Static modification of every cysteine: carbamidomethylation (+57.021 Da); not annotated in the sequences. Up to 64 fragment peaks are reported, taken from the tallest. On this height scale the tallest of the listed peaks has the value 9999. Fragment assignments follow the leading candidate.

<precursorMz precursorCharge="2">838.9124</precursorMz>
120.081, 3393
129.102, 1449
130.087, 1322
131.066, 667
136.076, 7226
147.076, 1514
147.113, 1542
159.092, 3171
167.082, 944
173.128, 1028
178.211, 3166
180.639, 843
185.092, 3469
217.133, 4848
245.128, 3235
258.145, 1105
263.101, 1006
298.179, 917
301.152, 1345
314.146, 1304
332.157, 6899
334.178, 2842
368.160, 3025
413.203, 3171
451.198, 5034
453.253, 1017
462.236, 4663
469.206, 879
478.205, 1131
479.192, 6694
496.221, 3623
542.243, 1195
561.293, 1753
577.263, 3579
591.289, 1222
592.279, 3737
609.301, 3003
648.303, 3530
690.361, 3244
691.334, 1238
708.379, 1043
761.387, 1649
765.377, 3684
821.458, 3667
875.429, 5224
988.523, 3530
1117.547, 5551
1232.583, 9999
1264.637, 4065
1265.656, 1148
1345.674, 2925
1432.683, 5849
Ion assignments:
147.11: y1
462.24: y3
577.26: y4
648.30: y5
761.39: y6
875.43: y7
988.52: y8
1117.55: y9
1232.58: y10
1345.67: y11
1432.68: y12
765.38: y13++
245.13: b2
332.16: b3
129.10: y1-H2O
130.09: y1-NH3
258.15: y2-H2O
314.15: b3-H2O
217.13: a2
167.08: int. PS-H2O
185.09: int. PS
298.18: int. PSI
413.20: int. PSID
542.24: int. PSIDE
120.08: imm F
159.09: imm W
Top candidate: FPSIDELNLADWEK - 0.99
Modified residues: none | Formula: C77H113N17O25 | Calculated monoisotopic mass: 1675.8094 Da | Precursor mass error: +0.5 ppm | Share of listed intensity explained: 57% | Bonds covered: 12 of 13 | Protein match: Chloride channel protein (LOC113492039, A0A7E5VA17) | Protein's organism: Trichoplusia ni | Observed mass: 1675.810 Da | Residues the ladder does not order: W12-E13

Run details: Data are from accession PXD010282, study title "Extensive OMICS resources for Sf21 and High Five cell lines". The study's record names Spodoptera frugiperda and Trichoplusia ni. Digestion enzyme: trypsin. The software merged each recognised isotope cluster into one peak at charge 1.